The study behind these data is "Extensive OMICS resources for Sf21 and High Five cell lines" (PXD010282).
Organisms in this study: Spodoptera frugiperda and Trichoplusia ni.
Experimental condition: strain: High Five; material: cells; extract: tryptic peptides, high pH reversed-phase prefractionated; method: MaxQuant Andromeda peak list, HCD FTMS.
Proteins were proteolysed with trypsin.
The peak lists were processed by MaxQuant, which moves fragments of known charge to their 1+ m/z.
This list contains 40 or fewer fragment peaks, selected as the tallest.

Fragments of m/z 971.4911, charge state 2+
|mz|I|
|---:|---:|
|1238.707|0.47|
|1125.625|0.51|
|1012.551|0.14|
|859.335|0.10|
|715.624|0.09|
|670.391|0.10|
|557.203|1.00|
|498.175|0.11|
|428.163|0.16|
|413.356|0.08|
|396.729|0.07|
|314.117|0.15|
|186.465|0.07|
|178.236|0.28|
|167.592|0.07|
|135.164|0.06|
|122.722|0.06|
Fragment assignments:
y6 670.39
y9 1012.55
y10 1125.63
y11 1238.71
b3 314.12
b4 428.16
b5 557.20
Candidate peptides: {"C[Pyro-carbamidomethyl]GLNEFILDNLTAHTLK": "weak"}